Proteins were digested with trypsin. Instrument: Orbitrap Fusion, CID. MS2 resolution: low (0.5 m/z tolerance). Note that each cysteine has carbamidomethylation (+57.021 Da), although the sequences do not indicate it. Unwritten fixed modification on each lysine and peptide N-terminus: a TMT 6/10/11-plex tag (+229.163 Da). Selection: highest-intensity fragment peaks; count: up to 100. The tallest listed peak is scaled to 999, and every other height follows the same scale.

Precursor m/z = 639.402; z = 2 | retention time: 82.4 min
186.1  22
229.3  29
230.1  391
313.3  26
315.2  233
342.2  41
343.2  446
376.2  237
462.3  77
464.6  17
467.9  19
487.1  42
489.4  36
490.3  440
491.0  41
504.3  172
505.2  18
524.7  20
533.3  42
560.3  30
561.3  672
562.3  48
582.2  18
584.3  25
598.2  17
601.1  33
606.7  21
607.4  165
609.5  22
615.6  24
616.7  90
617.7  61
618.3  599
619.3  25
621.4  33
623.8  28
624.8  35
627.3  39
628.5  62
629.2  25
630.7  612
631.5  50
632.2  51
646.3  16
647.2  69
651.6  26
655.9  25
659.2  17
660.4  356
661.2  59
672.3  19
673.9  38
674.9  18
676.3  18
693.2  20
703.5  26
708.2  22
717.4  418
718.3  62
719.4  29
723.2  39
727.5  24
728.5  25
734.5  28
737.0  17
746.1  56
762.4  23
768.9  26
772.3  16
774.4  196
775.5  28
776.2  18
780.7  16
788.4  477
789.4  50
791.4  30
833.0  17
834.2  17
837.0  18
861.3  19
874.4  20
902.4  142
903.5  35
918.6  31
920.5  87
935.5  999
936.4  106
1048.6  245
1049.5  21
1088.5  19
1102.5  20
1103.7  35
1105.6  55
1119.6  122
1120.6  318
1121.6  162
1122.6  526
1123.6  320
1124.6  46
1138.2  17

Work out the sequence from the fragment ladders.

Precursor m/z 639.402 at 2+ works out to 1276.789 Da neutral mass.

We read the y series from the C-terminus, starting from water plus a proton (19.018):
y1 376.2: +357.2 = K(+229.16)
y2 504.3: +128.1 = Q
y3 618.3: +114.0 = N
y4 717.4: +99.1 = V
y5 788.4: +71.0 = A
y6 935.5: +147.1 = F
From the last y ion up to MH+: 342.3 = L/I with the terminal +229.16

From a start of one proton (1.007), the b ions read from the N-terminal end:
b1 343.2: +342.2 = L/I with the terminal +229.16
b2 490.3: +147.1 = F
b3 561.3: +71.0 = A
b4 660.4: +99.1 = V
b5 774.4: +114.0 = N
b6 902.4: +128.0 = Q
Taking water and the last b ion from MH+ leaves 357.4 = K(+229.16)

It matches LFAVNQK, which is 1276.791 Da by calculation. These steps cannot tell L from I.

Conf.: almost certain, 99%
Identified fragments: 376.2 y(1) | 504.3 y(2) | 618.3 y(3) | 717.4 y(4) | 788.4 y(5) | 935.5 y(6) | 343.2 b(1) | 490.3 b(2) | 561.3 b(3) | 660.4 b(4) | 774.4 b(5) | 902.4 b(6) | 315.2 a(1) | 462.3 a(2) | 533.3 a(3) | 630.7 precursor-H2O^2 | 505.2 y(2) iso1 | 562.3 b(3) iso1 | 619.3 y(3) iso1 | 661.2 b(4) iso1 | 718.3 y(4) iso1 | 775.5 b(5) iso1 | 789.4 y(5) iso1 | 903.5 b(6) iso1 | 936.4 y(6) iso1